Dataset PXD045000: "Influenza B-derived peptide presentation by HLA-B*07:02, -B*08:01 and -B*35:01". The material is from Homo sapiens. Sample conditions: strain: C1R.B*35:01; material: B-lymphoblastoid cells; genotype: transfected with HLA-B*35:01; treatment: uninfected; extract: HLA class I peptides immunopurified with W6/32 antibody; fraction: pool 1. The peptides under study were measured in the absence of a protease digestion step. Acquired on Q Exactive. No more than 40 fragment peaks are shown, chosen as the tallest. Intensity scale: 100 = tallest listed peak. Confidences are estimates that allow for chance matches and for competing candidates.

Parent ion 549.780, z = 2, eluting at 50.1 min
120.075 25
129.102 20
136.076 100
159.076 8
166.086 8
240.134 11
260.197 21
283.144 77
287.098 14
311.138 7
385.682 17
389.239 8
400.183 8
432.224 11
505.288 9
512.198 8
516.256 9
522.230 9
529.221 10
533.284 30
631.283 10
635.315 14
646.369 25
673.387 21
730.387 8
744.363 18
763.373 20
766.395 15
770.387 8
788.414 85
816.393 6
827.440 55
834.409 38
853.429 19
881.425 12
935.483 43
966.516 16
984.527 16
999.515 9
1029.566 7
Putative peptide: YFDGNLEKL
Confidence in the match: very high, 99%
Chemical formula: C51H75N11O16
Calculated mass: 1097.5393 Da
Backbone bonds with an ion: 5 of 8
From protein: E3 ubiquitin-protein ligase ARIH1 (ARIH1, Q9Y4X5)
Protein positions: 149-157
Species: Homo sapiens
Precursor neutral mass: 1097.545 Da
Residues the ladder does not order: G4-L6, K8-L9
Matched peaks:
136.08  immonium Y
788.41  y7
283.14  a2
935.48  y8
673.39  y6
260.20  y2
287.10  internal DGN
389.24  y3
400.18  internal DGNL
311.14  b2
Further peaks fit a co-eluting peptide: DPFRDLHSL [z=2] - b4 516.26, b5 631.28, b6 744.36, b7 881.43, y8 984.53